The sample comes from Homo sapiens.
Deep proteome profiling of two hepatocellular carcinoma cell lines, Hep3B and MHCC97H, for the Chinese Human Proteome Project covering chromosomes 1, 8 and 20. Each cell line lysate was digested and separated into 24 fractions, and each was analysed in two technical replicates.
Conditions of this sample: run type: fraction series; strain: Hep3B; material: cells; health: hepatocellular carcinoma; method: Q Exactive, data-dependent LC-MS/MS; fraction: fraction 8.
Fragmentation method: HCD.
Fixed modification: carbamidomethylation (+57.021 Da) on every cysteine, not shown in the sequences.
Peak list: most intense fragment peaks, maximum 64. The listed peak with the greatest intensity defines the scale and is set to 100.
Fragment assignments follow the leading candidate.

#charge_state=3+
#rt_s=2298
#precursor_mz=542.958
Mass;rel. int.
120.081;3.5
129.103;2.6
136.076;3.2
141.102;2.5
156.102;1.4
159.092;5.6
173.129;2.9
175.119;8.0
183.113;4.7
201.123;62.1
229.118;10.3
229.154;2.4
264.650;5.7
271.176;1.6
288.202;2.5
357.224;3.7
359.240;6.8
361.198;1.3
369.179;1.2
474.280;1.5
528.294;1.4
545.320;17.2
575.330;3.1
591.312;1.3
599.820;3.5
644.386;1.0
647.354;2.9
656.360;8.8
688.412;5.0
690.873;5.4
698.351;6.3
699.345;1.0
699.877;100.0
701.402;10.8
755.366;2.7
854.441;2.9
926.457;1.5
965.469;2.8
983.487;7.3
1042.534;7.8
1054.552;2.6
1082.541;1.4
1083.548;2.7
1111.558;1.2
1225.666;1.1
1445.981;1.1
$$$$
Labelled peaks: 699.877: y12++; 201.123: a2+; 545.320: y4+; 701.402: y6+; 229.118: b2+; 656.360: y11++; 175.119: y1+; 1042.534: y9+; 983.487: b9+; 359.240: y3+; 264.650: y4-NH3++; 159.092: W immonium; 690.873: y12-H2O++; 357.224: SLR internal; 599.820: y10++; 647.354: y11-H2O++; 965.469: b9-H2O+; 1054.552: a10+; 288.202: y2+; 271.176: y2-NH3+; 926.457: b8+; 528.294: y4-NH3+; 1082.541: b10+; 591.312: y10-NH3++; 644.386: y5+
Leading candidate: DLSLRPEDGVWALR (confidence 99%)
Modifications: none
Share of listed intensity explained: 84%
Cleavages seen: 10 of 13
Protein's organism: Homo sapiens